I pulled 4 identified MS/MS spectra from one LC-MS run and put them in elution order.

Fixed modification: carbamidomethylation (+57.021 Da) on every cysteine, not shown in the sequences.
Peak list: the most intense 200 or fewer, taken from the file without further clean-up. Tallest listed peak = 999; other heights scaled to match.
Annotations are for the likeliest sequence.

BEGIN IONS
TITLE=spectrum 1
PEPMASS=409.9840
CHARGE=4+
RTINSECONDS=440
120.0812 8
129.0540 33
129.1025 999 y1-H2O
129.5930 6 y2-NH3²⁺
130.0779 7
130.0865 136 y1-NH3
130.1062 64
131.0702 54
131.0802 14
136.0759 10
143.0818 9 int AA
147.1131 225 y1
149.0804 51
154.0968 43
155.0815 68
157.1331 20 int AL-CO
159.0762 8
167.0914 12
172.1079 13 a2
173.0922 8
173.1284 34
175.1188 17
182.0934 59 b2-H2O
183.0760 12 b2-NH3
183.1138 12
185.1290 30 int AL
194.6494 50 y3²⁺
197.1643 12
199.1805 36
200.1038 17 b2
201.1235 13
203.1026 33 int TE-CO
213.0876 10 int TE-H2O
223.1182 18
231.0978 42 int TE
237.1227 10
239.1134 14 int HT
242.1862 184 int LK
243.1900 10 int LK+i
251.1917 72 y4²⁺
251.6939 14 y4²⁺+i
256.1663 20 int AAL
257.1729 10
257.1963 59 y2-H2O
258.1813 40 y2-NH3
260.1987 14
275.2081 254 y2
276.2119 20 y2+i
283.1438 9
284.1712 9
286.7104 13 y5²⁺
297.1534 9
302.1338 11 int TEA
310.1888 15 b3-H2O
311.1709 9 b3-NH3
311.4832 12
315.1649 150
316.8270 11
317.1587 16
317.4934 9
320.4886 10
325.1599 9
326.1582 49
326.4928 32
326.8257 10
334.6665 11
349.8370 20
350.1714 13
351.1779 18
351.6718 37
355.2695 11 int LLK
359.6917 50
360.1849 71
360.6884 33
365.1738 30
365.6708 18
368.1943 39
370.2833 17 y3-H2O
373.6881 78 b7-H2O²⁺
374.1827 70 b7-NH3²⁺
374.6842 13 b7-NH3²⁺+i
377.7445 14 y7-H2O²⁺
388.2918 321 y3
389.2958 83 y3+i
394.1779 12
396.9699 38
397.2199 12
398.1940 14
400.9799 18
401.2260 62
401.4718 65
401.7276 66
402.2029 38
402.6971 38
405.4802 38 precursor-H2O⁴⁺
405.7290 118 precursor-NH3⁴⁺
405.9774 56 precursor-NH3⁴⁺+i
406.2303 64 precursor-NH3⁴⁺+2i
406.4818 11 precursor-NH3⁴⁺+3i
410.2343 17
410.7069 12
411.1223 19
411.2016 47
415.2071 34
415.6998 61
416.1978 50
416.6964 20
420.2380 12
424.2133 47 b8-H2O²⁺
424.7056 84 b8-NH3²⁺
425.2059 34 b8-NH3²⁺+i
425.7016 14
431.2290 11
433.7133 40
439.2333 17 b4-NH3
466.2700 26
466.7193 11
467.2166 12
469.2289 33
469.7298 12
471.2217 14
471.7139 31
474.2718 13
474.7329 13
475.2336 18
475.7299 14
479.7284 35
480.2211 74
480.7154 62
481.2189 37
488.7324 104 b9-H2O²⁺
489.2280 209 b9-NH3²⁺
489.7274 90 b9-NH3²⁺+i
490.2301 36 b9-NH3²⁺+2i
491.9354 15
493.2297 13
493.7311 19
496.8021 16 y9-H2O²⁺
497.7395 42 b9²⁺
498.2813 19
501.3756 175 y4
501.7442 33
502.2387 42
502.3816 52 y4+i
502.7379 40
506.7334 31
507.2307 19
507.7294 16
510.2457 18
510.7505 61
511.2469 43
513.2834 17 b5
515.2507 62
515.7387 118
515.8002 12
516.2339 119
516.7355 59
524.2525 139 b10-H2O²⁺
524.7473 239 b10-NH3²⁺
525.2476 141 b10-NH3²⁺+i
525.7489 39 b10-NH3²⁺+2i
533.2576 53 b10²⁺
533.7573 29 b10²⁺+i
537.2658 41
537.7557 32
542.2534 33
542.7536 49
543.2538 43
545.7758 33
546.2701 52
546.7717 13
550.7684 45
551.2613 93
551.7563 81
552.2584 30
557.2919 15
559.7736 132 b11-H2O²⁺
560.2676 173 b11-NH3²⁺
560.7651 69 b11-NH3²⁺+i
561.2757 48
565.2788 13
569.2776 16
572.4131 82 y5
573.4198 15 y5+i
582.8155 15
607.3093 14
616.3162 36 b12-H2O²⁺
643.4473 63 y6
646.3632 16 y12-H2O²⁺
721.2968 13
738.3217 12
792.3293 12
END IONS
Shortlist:
  QAKQGNHTEAALLKK, probability 0.99

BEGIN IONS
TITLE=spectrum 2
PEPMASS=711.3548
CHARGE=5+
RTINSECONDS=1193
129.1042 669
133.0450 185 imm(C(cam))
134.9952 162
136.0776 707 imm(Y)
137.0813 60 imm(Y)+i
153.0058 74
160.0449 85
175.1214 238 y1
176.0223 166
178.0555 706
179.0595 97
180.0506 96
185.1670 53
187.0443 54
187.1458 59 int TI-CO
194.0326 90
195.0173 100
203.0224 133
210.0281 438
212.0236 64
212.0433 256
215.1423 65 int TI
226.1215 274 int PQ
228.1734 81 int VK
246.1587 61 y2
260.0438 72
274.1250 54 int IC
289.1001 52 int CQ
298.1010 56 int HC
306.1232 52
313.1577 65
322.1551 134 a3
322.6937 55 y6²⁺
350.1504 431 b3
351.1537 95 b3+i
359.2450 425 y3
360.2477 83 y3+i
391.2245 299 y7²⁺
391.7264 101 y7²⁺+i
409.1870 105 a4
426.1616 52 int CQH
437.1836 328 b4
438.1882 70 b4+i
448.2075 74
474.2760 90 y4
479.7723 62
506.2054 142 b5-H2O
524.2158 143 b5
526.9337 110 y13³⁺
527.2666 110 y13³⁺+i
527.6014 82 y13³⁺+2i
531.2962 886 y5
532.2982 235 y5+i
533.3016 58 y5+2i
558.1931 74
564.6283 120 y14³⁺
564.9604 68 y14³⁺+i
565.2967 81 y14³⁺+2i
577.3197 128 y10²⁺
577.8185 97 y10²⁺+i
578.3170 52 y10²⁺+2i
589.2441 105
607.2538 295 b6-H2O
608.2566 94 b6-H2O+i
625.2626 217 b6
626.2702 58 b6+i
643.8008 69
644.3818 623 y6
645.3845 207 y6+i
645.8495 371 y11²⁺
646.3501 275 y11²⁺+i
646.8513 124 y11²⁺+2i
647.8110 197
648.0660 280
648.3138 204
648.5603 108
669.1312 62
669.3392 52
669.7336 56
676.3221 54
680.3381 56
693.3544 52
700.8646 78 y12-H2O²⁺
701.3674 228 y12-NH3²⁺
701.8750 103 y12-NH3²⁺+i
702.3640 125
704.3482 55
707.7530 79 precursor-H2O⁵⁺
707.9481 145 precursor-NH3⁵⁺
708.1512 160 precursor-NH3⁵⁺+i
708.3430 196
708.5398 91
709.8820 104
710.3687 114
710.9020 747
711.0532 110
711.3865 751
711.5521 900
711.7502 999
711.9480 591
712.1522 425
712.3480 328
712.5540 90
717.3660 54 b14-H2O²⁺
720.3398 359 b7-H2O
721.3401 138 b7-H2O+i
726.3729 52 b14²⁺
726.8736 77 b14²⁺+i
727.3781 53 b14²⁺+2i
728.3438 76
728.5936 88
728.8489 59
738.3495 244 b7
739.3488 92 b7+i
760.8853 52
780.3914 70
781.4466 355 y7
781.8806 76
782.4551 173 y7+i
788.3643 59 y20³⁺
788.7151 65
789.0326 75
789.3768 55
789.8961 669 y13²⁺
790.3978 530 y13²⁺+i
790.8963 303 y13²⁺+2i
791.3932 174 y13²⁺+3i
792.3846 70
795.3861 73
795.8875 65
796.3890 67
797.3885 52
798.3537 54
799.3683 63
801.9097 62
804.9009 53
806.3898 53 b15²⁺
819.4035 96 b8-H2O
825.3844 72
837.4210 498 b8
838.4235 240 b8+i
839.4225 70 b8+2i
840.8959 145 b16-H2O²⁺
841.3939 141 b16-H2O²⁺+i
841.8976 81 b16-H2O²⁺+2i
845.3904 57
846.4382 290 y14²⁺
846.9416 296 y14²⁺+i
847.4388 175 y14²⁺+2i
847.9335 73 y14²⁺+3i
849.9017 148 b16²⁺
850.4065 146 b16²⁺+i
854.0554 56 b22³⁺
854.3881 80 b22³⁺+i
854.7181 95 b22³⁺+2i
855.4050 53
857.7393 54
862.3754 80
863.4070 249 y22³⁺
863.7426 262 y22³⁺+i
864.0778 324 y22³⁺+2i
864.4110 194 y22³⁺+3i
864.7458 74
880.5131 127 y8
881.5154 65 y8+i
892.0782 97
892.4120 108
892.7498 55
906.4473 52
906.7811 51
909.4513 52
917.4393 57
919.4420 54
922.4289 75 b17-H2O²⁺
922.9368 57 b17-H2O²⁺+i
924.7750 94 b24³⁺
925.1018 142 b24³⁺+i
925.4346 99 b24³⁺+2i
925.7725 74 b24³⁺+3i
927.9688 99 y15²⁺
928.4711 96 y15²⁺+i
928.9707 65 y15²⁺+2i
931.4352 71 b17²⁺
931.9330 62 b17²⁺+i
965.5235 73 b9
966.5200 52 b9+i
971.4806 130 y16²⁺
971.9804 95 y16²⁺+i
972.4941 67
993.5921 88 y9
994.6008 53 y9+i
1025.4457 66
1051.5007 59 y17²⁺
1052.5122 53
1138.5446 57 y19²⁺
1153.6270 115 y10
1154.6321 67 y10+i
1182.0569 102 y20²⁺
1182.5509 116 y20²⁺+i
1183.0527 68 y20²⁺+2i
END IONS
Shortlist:
  [Gln->pyro-Glu]-QTHSSTIVKPQSSSCSYICQHCLVHLGDIAR, probability 0.90

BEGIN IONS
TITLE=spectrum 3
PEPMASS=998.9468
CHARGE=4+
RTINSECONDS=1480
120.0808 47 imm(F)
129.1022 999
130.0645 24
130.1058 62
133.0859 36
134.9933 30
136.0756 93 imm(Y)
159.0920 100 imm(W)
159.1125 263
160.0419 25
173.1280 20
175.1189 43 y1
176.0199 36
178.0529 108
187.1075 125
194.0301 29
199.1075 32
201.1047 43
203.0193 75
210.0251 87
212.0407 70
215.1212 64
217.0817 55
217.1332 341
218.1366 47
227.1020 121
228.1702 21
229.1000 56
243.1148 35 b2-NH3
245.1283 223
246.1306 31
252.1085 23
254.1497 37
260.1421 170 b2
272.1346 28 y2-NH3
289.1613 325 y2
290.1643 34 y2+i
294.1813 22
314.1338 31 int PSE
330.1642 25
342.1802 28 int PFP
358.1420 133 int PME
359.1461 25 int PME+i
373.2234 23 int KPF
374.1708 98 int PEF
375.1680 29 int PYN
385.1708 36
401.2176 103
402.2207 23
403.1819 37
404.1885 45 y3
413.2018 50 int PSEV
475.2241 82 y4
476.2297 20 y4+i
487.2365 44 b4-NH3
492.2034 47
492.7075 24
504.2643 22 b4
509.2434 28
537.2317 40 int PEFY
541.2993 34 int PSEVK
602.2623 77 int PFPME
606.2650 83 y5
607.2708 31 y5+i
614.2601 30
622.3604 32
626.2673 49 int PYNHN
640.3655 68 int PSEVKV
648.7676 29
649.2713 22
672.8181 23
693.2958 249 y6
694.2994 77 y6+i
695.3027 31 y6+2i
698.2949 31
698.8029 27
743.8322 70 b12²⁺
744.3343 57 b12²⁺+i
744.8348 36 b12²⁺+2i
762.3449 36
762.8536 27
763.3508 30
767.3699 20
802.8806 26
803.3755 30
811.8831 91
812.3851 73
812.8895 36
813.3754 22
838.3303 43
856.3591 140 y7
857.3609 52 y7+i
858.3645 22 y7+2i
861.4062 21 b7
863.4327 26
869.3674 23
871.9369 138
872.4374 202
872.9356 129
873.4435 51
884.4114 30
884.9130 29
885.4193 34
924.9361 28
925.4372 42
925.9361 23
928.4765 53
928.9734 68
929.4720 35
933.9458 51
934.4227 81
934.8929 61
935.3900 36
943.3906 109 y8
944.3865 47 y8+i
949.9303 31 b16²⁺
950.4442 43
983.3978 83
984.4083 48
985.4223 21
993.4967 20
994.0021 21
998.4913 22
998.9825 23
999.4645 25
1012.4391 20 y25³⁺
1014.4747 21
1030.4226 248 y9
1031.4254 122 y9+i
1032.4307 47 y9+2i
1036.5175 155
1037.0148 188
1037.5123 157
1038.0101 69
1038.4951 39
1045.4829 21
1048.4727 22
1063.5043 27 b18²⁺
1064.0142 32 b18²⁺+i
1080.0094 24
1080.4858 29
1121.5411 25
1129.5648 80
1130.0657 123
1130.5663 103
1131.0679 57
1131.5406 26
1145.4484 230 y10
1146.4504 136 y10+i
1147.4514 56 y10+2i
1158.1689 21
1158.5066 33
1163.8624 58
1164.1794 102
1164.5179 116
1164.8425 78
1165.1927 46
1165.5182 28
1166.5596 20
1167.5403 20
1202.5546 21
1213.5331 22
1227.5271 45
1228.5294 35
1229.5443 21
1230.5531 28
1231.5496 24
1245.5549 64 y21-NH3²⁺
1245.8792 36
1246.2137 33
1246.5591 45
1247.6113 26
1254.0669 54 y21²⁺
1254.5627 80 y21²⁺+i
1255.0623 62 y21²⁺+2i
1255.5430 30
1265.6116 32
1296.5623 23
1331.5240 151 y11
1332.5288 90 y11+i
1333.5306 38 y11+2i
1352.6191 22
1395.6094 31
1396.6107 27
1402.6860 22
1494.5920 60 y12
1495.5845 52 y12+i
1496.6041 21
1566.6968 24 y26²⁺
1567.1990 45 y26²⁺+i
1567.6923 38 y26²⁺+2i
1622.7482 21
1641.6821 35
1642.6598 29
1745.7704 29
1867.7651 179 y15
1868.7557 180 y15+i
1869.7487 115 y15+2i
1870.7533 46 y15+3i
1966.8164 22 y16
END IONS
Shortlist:
  MKPFPMEPYNHNPSEVKVPEFYWDSSYSMADNR, probability 0.98

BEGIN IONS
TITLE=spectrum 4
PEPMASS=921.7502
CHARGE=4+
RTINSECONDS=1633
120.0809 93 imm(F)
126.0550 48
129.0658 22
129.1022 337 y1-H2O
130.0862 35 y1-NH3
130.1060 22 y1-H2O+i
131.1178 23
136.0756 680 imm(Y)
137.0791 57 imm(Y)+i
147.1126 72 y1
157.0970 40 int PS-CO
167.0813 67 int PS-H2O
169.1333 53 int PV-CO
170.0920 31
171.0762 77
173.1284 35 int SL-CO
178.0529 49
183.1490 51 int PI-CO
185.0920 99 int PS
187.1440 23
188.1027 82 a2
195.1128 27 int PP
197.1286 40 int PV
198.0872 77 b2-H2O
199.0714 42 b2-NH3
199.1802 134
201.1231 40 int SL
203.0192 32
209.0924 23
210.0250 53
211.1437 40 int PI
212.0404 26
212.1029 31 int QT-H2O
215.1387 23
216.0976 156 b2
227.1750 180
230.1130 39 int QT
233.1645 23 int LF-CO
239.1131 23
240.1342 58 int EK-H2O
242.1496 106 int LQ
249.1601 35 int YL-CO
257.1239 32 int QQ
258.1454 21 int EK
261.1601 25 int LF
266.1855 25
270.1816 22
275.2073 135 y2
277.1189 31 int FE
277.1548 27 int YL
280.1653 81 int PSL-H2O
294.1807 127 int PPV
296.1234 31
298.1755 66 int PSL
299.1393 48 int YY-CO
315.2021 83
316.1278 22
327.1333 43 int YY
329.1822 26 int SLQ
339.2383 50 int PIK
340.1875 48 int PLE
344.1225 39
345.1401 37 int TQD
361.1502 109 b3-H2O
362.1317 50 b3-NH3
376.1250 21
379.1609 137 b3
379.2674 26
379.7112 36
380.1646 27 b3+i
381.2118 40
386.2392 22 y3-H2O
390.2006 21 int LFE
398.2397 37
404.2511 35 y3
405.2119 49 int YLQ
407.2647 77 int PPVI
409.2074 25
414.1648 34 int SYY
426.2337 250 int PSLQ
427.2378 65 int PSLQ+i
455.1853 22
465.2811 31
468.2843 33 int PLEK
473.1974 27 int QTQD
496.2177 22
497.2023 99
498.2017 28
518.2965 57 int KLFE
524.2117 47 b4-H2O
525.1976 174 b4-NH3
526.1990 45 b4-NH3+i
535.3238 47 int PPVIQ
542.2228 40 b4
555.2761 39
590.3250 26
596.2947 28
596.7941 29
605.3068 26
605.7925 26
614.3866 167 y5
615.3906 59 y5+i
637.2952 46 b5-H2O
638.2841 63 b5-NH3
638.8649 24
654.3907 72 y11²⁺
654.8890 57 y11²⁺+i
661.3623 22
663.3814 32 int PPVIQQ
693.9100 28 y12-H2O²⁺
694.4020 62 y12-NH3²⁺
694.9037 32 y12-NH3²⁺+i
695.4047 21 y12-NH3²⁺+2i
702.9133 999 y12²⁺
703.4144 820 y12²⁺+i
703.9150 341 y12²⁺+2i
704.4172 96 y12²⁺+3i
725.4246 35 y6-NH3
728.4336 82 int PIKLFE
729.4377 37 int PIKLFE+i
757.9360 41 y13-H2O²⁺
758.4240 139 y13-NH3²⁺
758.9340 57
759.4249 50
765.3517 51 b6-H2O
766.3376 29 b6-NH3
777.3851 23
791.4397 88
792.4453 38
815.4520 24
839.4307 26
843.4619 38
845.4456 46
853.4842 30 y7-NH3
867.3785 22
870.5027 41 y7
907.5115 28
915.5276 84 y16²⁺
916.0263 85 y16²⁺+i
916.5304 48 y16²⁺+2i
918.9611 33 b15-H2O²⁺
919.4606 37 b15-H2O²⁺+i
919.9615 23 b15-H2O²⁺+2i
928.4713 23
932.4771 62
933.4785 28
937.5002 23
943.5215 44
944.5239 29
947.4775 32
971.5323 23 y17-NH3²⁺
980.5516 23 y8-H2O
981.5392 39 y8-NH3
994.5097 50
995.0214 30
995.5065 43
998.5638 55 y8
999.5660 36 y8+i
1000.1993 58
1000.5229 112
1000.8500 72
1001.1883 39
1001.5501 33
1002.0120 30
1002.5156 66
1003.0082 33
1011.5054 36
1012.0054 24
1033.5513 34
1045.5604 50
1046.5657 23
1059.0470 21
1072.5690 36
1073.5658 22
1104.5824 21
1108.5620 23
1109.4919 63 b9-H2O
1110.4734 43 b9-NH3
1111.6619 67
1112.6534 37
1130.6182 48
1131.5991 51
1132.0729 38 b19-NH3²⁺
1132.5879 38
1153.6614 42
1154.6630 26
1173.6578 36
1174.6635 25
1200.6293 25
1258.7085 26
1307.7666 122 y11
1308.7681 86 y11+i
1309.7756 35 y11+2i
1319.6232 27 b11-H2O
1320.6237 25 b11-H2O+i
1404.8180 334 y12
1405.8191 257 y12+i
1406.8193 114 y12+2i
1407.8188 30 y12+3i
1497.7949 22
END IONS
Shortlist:
  QSYYLQTQDPIKLFEPSLQPPVIQQQPLEKK, probability 0.90

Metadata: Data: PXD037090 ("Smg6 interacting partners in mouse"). Sample: Mus musculus. The digest was prepared with trypsin. The mass spectrometer used was LTQ Orbitrap Elite, with HCD as the fragmentation method.